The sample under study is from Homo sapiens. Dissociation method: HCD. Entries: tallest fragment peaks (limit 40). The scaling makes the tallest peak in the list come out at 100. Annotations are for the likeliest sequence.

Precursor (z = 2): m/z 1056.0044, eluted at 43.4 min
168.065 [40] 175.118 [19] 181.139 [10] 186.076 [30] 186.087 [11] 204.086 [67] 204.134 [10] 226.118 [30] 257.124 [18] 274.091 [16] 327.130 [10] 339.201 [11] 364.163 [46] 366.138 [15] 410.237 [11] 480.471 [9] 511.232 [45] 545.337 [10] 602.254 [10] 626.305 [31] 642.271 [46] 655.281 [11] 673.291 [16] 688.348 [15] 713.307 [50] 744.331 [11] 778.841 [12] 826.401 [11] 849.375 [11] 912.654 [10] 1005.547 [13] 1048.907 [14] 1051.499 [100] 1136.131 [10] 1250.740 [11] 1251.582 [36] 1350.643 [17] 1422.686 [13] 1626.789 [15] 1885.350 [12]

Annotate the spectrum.
204.134 = y_2 | 364.163 = y_3 | 511.232 = y_4 | 642.271 = y_5 | 713.307 = y_6 | 1051.499 = y_9 | 1251.582 = y_11 | 1350.643 = y_12 | 257.124 = b_3 | 673.291 = b_8-NH3 | 744.331 = b_9-NH3 | 186.087 = internal AN | 226.118 = internal PQ | 339.201 = internal PQI | 410.237 = internal PQIA | 688.348 = internal PQIAMF

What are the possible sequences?
1) AANAGTGFAVAEPQIAMFC(+57.02)GK | 0.99

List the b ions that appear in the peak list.
b3.

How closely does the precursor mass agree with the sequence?
A theoretical m/z of 1056.0061 puts the error at -1.6 ppm.

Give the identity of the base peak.
At m/z 1051.499 the ion is y_9, which denotes the last 9 residues (PQIAMFCGK), charge 1+.